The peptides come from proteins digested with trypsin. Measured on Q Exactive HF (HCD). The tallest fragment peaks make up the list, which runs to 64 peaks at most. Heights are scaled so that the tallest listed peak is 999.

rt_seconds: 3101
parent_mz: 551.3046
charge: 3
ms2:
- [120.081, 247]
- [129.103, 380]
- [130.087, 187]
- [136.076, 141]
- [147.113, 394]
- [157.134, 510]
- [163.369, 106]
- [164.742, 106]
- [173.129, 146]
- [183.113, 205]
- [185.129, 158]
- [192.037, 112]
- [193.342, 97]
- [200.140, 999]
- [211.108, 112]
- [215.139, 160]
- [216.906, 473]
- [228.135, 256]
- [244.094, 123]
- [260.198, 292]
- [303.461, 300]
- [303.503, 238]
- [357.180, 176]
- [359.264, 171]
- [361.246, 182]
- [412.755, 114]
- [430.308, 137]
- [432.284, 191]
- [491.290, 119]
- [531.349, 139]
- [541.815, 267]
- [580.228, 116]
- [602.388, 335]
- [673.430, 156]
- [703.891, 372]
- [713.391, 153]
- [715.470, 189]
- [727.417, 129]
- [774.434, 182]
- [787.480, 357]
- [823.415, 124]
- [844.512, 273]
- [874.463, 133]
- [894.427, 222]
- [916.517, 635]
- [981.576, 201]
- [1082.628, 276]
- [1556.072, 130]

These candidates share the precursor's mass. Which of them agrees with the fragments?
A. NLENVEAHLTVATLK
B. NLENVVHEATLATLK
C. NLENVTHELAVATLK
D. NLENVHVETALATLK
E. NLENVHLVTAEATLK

Answer: C, NLENVTHELAVATLK. b and y ion matches: 9 for A, 8 for B, 14 for C, 8 for D and 8 for E.

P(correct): 99%
Peak identities:
129.103	y1-H2O+
130.087	y1-NH3+
147.113	y1+
157.134	int(LA-CO)
185.129	int(LA)
200.140	a2+
211.108	b2-NH3+
215.139	int(TL)
228.135	b2+
244.094	int(EN)
260.198	y2+
357.180	b3+
361.246	y3+
432.284	y4+
491.290	y9++
531.349	y5+
541.815	y10++
602.388	y6+
703.891	y13-H2O++
715.470	y7+
844.512	y8+
981.576	y9+
1082.628	y10+